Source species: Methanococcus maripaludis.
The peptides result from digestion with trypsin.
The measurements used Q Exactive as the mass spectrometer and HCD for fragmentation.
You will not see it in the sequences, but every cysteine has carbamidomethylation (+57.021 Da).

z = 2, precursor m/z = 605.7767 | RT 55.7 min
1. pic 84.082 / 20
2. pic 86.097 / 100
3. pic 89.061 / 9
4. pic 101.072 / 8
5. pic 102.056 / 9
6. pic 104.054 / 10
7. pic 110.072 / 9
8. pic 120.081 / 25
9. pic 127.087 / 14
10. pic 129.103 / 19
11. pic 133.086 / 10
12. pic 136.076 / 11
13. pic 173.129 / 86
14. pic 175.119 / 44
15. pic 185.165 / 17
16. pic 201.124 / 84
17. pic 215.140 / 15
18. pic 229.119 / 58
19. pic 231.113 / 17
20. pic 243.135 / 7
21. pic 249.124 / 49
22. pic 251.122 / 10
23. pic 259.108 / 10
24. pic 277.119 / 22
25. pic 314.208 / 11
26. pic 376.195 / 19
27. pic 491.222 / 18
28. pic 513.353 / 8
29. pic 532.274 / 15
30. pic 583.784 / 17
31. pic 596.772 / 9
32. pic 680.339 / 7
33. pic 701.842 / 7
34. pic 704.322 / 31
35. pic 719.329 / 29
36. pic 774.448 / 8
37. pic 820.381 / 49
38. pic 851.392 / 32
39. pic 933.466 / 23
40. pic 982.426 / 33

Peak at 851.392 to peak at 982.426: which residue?
gap=131.034; residue=methionine (M); residue mass=131.040

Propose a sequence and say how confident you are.
VEMFGDEIDR (prob. 99%)

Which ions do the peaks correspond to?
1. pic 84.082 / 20 [unknown]
2. pic 86.097 / 100 [imm(L/I)]
3. pic 89.061 / 9 [unknown]
4. pic 101.072 / 8 [unknown]
5. pic 102.056 / 9 [imm(E)]
6. pic 104.054 / 10 [imm(M)]
7. pic 110.072 / 9 [unknown]
8. pic 120.081 / 25 [imm(F)]
9. pic 127.087 / 14 [unknown]
10. pic 129.103 / 19 [unknown]
11. pic 133.086 / 10 [unknown]
12. pic 136.076 / 11 [unknown]
13. pic 173.129 / 86 [unknown]
14. pic 175.119 / 44 [y1]
15. pic 185.165 / 17 [unknown]
16. pic 201.124 / 84 [a2]
17. pic 215.140 / 15 [internal EI-CO]
18. pic 229.119 / 58 [b2]
19. pic 231.113 / 17 [unknown]
20. pic 243.135 / 7 [internal EI]
21. pic 249.124 / 49 [unknown]
22. pic 251.122 / 10 [unknown]
23. pic 259.108 / 10 [unknown]
24. pic 277.119 / 22 [unknown]
25. pic 314.208 / 11 [unknown]
26. pic 376.195 / 19 [unknown]
27. pic 491.222 / 18 [unknown]
28. pic 513.353 / 8 [unknown]
29. pic 532.274 / 15 [y4]
30. pic 583.784 / 17 [unknown]
31. pic 596.772 / 9 [parent-H2O++]
32. pic 680.339 / 7 [unknown]
33. pic 701.842 / 7 [unknown]
34. pic 704.322 / 31 [y6]
35. pic 719.329 / 29 [unknown]
36. pic 774.448 / 8 [unknown]
37. pic 820.381 / 49 [unknown]
38. pic 851.392 / 32 [y7]
39. pic 933.466 / 23 [unknown]
40. pic 982.426 / 33 [y8]